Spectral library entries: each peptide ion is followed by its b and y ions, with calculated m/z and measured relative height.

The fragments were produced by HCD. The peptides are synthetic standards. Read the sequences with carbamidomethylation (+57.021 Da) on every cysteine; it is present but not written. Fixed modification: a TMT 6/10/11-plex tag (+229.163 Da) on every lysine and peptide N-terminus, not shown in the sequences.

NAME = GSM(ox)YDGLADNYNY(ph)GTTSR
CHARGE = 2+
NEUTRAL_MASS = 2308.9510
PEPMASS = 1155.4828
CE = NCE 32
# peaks
175.119:28 <y1>
262.151:19 <y2>
287.192:22 <b1>
363.199:10 <y3>
374.224:22 <b2>
464.246:6 <y4>
521.268:40 <y5>
684.322:14 <b4>
764.297:10 <y6>
799.349:91 <b5>
856.371:8 <b6>
878.340:15 <y7>
969.455:17 <b7>
1040.492:14 <b8>
1041.404:15 <y8>
1270.474:20 <y10>
1341.511:23 <y11>
1432.625:12 <b11>
1511.616:100 <y13>
1546.668:8 <b12>
1626.643:7 <y14>
1789.698:9 <b13>
1846.719:5 <b14>

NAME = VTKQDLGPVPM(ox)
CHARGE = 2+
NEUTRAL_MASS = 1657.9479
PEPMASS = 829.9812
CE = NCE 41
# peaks
166.053:28 <y1>
263.106:89 <y2>
329.239:11 <b1>
430.286:4 <b2>
515.818:100 <b5^2+>
572.361:15 <b6^2+>
600.871:51 <b7^2+>
649.398:19 <b8^2+>
698.932:6 <b9^2+>
787.544:3 <b3>
915.603:2 <b4>
1030.630:16 <b5>
1143.714:4 <b6>
1200.735:7 <b7>
1297.788:1 <b8>

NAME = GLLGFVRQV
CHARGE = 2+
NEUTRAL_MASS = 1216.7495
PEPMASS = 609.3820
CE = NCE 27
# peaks
246.145:11 <y2>
287.192:8 <b1>
400.276:22 <b2>
402.246:6 <y3>
486.813:100 <b7^2+>
501.314:4 <y4>
513.360:24 <b3>
550.843:32 <b8^2+>
570.381:13 <b4>
705.404:18 <y6>
717.450:26 <b5>
816.518:25 <b6>
818.488:13 <y7>

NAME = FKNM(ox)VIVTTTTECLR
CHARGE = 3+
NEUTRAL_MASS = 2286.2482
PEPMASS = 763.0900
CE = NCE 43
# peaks
175.119:78 <y1>
288.203:13 <y2>
367.752:20 <b2^2+>
377.239:25 <b1>
424.773:100 <b3^2+>
448.234:34 <y3>
498.291:38 <b4^2+>
547.825:19 <b5^2+>
577.276:9 <y4>
604.367:14 <b6^2+>
653.901:4 <b7^2+>
678.324:13 <y5>
734.497:2 <b2>
779.372:15 <y6>
848.539:14 <b3>
880.419:18 <y7>
981.467:20 <y8>
1080.535:18 <y9>
1193.620:8 <y10>
1292.688:5 <y11>

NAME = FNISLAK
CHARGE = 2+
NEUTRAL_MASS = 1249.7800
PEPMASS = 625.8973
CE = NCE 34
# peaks
376.276:39 <y1>
377.239:49 <b1>
447.313:43 <y2>
491.282:50 <b2>
560.397:26 <y3>
604.366:53 <b3>
647.429:100 <y4>
691.398:32 <b4>
760.513:29 <y5>
804.482:33 <b5>
874.556:55 <y6>
875.519:26 <b6>

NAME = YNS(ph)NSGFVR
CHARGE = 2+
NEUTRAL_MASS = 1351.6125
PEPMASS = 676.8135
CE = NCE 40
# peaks
175.119:100 <y1>
274.187:8 <y2>
393.234:27 <b1>
421.256:4 <y3>
478.277:11 <y4>
507.276:20 <b2>
565.309:14 <y5>
679.352:17 <y6>